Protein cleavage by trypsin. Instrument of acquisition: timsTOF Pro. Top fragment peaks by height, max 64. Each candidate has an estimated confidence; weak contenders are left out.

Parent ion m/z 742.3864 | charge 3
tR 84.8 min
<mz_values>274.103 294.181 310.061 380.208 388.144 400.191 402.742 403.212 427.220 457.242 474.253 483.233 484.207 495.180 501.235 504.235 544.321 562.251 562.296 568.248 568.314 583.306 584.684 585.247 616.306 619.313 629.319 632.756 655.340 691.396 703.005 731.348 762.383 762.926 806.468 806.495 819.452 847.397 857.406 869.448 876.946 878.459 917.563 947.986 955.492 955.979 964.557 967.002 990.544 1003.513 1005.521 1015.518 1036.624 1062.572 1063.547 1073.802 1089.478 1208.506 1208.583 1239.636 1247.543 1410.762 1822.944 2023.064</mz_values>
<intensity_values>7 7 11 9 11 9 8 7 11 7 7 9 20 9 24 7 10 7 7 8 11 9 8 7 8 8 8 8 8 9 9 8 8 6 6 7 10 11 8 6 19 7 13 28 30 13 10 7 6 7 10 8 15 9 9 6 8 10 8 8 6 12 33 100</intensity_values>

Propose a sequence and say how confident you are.
1. TTLSADNITFDELLFHIFK	near certain, 99%

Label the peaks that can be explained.
2023.064 = y17+, 1822.944 = y15+, 955.492 = y16++, 917.563 = y7+, 388.144 = int. SADN, 544.321 = y4+, 691.396 = y5+, 1062.572 = y18++, 402.742 = y6++, 403.212 = b4+, 274.103 = int. SAD, 294.181 = y2+, 1003.513 = y17-NH3++, 474.253 = b5+